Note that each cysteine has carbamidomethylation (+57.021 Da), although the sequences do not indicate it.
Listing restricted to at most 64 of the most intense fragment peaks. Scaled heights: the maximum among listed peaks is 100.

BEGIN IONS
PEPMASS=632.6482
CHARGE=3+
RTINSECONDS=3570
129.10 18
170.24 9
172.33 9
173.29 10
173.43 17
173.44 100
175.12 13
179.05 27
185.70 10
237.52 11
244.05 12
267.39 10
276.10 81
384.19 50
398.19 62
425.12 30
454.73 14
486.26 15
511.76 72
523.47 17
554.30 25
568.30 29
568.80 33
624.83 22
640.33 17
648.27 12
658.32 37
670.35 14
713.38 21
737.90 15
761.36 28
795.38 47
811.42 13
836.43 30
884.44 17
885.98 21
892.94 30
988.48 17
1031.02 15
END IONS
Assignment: IREDGSHINIIKDEPC
Reliability: 99%
Competing matches: none in contention
Modifications: only the fixed ones
Calculated mass: 1894.9207 Da
Share of listed intensity explained: 50%
Species: Mus musculus
Observed mass: 1894.923 Da
Interpreted peaks: 179.05 -> y1 | 276.10 -> y2 | 398.19 -> b7++ | 454.73 -> b8++ | 486.26 -> IKDE internal | 511.76 -> b9++ | 568.30 -> b10++ | 568.80 -> b10++ isotope | 624.83 -> b11++ | 648.27 -> y5 | 658.32 -> b6 | 737.90 -> b13-NH3++ | 761.36 -> y6 | 795.38 -> b7 | 988.48 -> y8

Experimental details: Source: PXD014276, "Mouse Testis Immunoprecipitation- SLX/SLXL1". This sample is of Mus musculus origin. Sample conditions: material: testis lysate; treatment: SLX/SLXL1 antibody immunoprecipitation. The protein sample was treated with trypsin for digestion. Fragment ions were generated by HCD.